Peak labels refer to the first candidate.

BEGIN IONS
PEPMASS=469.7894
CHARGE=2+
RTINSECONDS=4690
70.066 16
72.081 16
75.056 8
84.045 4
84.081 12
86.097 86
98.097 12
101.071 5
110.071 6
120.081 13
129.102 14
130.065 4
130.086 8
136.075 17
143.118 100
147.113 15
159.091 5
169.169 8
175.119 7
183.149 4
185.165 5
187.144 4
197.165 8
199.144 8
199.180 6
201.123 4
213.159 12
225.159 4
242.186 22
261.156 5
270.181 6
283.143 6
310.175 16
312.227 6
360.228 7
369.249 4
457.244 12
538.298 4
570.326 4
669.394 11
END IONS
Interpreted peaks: y1 = 147.11; y2 = 310.18; y3 = 457.24; y4 = 570.33; y5 = 669.39; b2 = 270.18; b3 = 369.25; y1-H2O = 129.10; y1-NH3 = 130.09; a1 = 143.12; a2 = 242.19; int. VL-CO = 185.17; int. VV = 199.14; int. VL = 213.16; int. VVL = 312.23; int. VLF = 360.23; Imm-V = 72.08; Imm-K-NH3 = 84.08; Imm-L/I = 86.10; Imm-F = 120.08; Imm-Y = 136.08
Call: [+57.0215]-IVVLFYK (likely, 70%)
Measured neutral mass: 937.564 Da

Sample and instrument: The sample originates from Homo sapiens. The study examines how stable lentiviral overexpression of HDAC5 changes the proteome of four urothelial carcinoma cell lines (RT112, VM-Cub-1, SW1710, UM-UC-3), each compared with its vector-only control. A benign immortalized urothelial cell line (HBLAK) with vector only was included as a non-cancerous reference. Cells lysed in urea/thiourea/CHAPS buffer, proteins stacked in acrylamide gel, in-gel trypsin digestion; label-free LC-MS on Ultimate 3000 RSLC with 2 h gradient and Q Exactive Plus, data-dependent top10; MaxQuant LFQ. Experimental condition: strain: UM-UC-3; material: cultured cells; genotype: empty vector control; health: urothelial carcinoma; medium: DMEM GlutaMAX with 10% fetal calf serum. The protease here was trypsin. Fragmentation used: HCD.